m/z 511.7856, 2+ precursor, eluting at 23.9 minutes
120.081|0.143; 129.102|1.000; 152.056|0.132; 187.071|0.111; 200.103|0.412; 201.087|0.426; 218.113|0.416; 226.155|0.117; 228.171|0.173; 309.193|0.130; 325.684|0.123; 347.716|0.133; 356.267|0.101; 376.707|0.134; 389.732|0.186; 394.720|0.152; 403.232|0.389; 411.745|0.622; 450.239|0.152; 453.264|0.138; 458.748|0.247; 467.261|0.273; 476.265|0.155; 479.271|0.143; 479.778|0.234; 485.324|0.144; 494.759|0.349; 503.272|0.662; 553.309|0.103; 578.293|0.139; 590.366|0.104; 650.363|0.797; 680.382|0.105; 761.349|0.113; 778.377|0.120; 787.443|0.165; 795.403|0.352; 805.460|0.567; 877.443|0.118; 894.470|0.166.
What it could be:
* KVKFSSQQA | 99%
Chemical formula: C45H75N13O14 | Calculated monoisotopic mass: 1021.5556 Da | Explained intensity: 50% | Bonds covered: 6 of 8 | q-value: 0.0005 | From protein: PC4 and SFRS1-interacting protein (PSIP1, O75475) | Residues: 89-97 | Taxon: Homo sapiens | Neutral mass: 1021.557 Da | Stretches of unproven order: F4-S5, S6-Q7
Identified fragments: 218.113 [y2+], 795.403 [y7+], 894.470 [y8+], 228.171 [b2+], 356.267 [b3+], 590.366 [b5+], 805.460 [b7+], 403.232 [b7++], 467.261 [b8++], 200.103 [y2-H2O+], 201.087 [y2-NH3+], 778.377 [y7-NH3+], 877.443 [y8-NH3+], 485.324 [b4-H2O+], 787.443 [b7-H2O+], 394.720 [b7-NH3++], 458.748 [b8-NH3++], 503.272 [parent-NH3++], 120.081 [F immonium]

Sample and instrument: The sample is from Homo sapiens. The peptides under study were measured in the absence of a protease digestion step. Recorded with HCD fragmentation (instrument: Orbitrap Fusion Lumos).